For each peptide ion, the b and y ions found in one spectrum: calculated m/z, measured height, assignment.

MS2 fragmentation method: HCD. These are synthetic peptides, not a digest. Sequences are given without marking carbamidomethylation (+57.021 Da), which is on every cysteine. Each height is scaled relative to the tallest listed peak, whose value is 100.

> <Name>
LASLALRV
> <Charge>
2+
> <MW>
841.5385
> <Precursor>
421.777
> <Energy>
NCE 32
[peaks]
1. 658.425[100.00%] (y6)
2. 458.309[81.01%] (y4)
3. 729.462[49.00%] (y7)
4. 185.128[37.01%] (b2)
5. 571.393[22.00%] (y5)
6. 272.160[18.99%] (b3)
7. 387.271[15.00%] (y3)
8. 118.086[4.00%] (y1)
9. 274.187[4.00%] (y2)
10. 385.245[2.00%] (b4)
11. 286.200[1.00%] (y5^2)

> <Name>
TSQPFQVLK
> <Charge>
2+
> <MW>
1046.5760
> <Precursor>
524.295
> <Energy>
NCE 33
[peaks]
1. 731.445[100.00%] (y6)
2. 147.113[31.01%] (y1)
3. 260.197[20.00%] (y2)
4. 359.265[16.00%] (y3)
5. 189.087[13.00%] (b2)
6. 244.166[13.00%] (y4^2)
7. 634.392[11.00%] (y5)
8. 487.324[9.00%] (y4)
9. 366.226[6.00%] (y6^2)
10. 859.504[3.00%] (y7)
11. 317.146[2.00%] (b3)
12. 317.700[2.00%] (y5^2)

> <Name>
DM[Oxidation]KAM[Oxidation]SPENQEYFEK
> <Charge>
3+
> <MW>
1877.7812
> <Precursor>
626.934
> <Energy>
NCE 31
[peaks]
1. 586.287[100.00%] (y4)
2. 957.431[91.02%] (y7)
3. 423.224[75.98%] (y3)
4. 715.330[75.00%] (y5)
5. 147.113[68.02%] (y1)
6. 592.267[66.99%] (y9^2)
7. 696.269[64.99%] (b6)
8. 276.155[49.00%] (y2)
9. 922.365[36.01%] (b8)
10. 609.237[35.01%] (b5)
11. 843.388[35.01%] (y6)
12. 462.202[33.01%] (b4)
13. 263.070[27.00%] (b2)
14. 1086.474[25.00%] (y8)
15. 1183.527[13.00%] (y9)
16. 808.867[9.00%] (y13^2)

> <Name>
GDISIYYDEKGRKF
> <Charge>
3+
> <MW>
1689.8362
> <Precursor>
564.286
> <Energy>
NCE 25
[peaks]
1. 703.359[100.00%] (y11^2)
2. 603.301[31.01%] (y9^2)
3. 659.843[30.00%] (y10^2)
4. 759.901[15.00%] (y12^2)
5. 286.140[6.00%] (b3)
6. 373.172[5.00%] (b4)
7. 521.769[5.00%] (y8^2)
8. 173.056[4.00%] (b2)
9. 382.724[2.00%] (y6^2)
10. 440.238[2.00%] (y7^2)

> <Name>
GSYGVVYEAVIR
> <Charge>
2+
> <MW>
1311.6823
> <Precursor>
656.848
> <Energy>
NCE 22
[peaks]
1. 849.483[100.00%] (y7)
2. 750.414[68.99%] (y6)
3. 464.214[31.01%] (b5)
4. 1005.573[25.00%] (y9)
5. 365.146[18.01%] (b4)
6. 584.822[18.01%] (y10^2)
7. 563.282[17.00%] (b6)
8. 587.351[15.00%] (y5)
9. 948.551[14.00%] (y8)
10. 458.309[9.00%] (y4)
11. 288.203[7.00%] (y2)
12. 387.271[6.00%] (y3)
13. 175.119[5.00%] (y1)
14. 726.346[3.00%] (b7)
15. 855.388[3.00%] (b8)
16. 926.425[3.00%] (b9)
17. 1025.494[3.00%] (b10)
18. 308.124[2.00%] (b3)
19. 1168.636[2.00%] (y10)
20. 1138.578[1.00%] (b11)

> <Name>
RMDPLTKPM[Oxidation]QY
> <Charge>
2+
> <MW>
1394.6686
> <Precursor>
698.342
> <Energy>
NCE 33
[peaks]
1. 403.176[100.00%] (b3)
2. 842.455[54.00%] (b7)
3. 554.228[29.00%] (y4)
4. 714.360[16.00%] (b6)
5. 993.507[13.00%] (y8)
6. 613.313[11.00%] (b5)
7. 310.140[7.00%] (y2)
8. 470.258[5.00%] (b8^2)
9. 682.323[5.00%] (y5)
10. 457.175[4.00%] (y3)
11. 182.081[2.00%] (y1)
12. 288.149[2.00%] (b2)
13. 543.775[2.00%] (b9^2)
14. 607.805[2.00%] (b10^2)
15. 783.371[2.00%] (y6)
16. 1086.543[2.00%] (b9)
17. 500.229[1.00%] (b4)

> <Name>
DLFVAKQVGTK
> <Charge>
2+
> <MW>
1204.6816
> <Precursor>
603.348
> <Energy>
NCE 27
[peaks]
1. 489.293[100.00%] (y9^2)
2. 731.441[93.02%] (y7)
3. 376.187[66.02%] (b3)
4. 830.509[64.99%] (y8)
5. 229.118[47.00%] (b2)
6. 545.835[35.01%] (y10^2)
7. 977.578[34.01%] (y9)
8. 660.404[30.00%] (y6)
9. 415.758[25.00%] (y8^2)
10. 305.182[15.00%] (y3)
11. 475.255[15.00%] (b4)
12. 532.309[14.00%] (y5)
13. 147.113[10.00%] (y1)
14. 404.250[8.00%] (y4)
15. 901.514[8.00%] (b8)
16. 248.160[6.00%] (y2)
17. 802.446[5.00%] (b7)
18. 366.224[3.00%] (y7^2)
19. 958.536[3.00%] (b9)
20. 1059.583[3.00%] (b10)
21. 674.387[2.00%] (b6)

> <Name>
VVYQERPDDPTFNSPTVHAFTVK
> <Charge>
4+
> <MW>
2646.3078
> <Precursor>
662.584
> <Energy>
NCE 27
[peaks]
1. 817.064[100.00%] (y21^3)
2. 199.144[45.17%] (b2)
3. 999.562[33.33%] (y9)
4. 500.285[27.95%] (y9^2)
5. 762.710[22.58%] (y20^3)
6. 773.407[18.27%] (y14^2)
7. 674.356[13.98%] (y12^2)
8. 543.801[12.90%] (y10^2)
9. 702.393[12.90%] (y6)
10. 720.024[12.90%] (y19^3)
11. 850.087[12.90%] (y22^3)
12. 600.822[9.68%] (y11^2)
13. 1086.594[9.68%] (y10)
14. 1200.637[9.68%] (y11)
15. 147.113[8.60%] (y1)
16. 565.334[7.53%] (y5)
17. 515.940[5.38%] (y14^3)
18. 902.509[5.38%] (y8)
19. 351.700[4.30%] (y6^2)
20. 724.880[4.30%] (y13^2)
21. 801.462[4.30%] (y7)
22. 246.181[3.23%] (y2)
23. 347.229[3.23%] (y3)
24. 362.207[3.23%] (b3)
25. 494.297[3.23%] (y4)
26. 677.009[3.23%] (y18^3)
27. 1143.561[3.23%] (y20^2)
28. 775.410[2.15%] (b6)
29. 830.920[2.15%] (y15^2)
30. 936.960[2.15%] (y17^2)
31. 1347.706[2.15%] (y12)
32. 619.309[1.07%] (b5)
33. 650.812[1.07%] (b11^2)
34. 824.884[1.07%] (b14^2)

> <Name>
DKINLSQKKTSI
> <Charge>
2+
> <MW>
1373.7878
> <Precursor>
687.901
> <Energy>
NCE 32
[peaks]
1. 244.129[100.00%] (b2)
2. 357.213[77.78%] (b3)
3. 578.838[77.78%] (b10^2)
4. 622.354[66.65%] (b11^2)
5. 528.314[55.57%] (b9^2)
6. 566.340[55.57%] (y10^2)
7. 791.462[55.57%] (y7)
8. 1018.589[55.57%] (y9)
9. 219.134[33.33%] (y2)
10. 448.277[33.33%] (y4)
11. 471.256[33.33%] (b4)
12. 576.372[33.33%] (y5)
13. 584.340[33.33%] (b5)
14. 320.182[22.22%] (y3)
15. 904.546[22.22%] (y8)
16. 1055.621[22.22%] (b9)
17. 1131.673[22.22%] (y10)
18. 132.102[11.11%] (y1)
19. 509.798[11.11%] (y9^2)
20. 671.372[11.11%] (b6)
21. 927.526[11.11%] (b8)

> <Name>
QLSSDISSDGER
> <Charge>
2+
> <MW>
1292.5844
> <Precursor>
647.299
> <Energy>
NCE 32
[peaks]
1. 1052.449[100.00%] (y10)
2. 650.274[93.02%] (y6)
3. 361.183[52.98%] (y3)
4. 763.358[50.00%] (y7)
5. 878.385[27.00%] (y8)
6. 965.417[27.00%] (y9)
7. 563.242[22.00%] (y5)
8. 242.150[14.00%] (b2)
9. 175.119[13.00%] (y1)
10. 1165.533[8.00%] (y11)
11. 476.210[6.00%] (y4)
12. 329.182[5.00%] (b3)
13. 382.183[1.00%] (y7^2)

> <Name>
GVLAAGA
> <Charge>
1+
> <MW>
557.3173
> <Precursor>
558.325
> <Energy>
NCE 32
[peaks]
1. 412.255[100.00%] (b5)
2. 341.218[87.99%] (b4)
3. 270.181[70.02%] (b3)
4. 469.277[32.01%] (b6)
5. 289.151[30.00%] (y4)
6. 402.235[21.00%] (y5)
7. 218.114[13.00%] (y3)
8. 147.076[9.00%] (y2)
9. 157.097[6.00%] (b2)

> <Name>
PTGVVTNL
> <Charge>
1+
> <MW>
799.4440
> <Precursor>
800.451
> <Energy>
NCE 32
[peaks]
1. 355.198[100.00%] (b4)
2. 454.266[41.99%] (b5)
3. 256.129[35.01%] (b3)
4. 199.108[14.00%] (b2)
5. 555.314[13.00%] (b6)
6. 246.145[9.00%] (y2)
7. 347.193[7.00%] (y3)
8. 669.357[7.00%] (b7)
9. 446.261[4.00%] (y4)

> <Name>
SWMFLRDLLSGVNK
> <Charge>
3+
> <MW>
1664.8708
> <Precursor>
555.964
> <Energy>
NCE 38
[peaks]
1. 274.119[100.00%] (b2)
2. 261.156[85.01%] (y2)
3. 696.887[54.00%] (y12^2)
4. 147.113[48.00%] (y1)
5. 631.367[31.01%] (y11^2)
6. 504.278[29.00%] (y5)
7. 417.246[14.00%] (y4)
8. 936.440[14.00%] (b7)
9. 617.362[13.00%] (y6)
10. 557.833[10.00%] (y10^2)
11. 730.446[9.00%] (y7)
12. 1001.574[9.00%] (y9)
13. 845.473[7.00%] (y8)
14. 360.224[5.00%] (y3)
15. 1049.524[5.00%] (b8)
16. 405.159[4.00%] (b3)
17. 501.291[4.00%] (y9^2)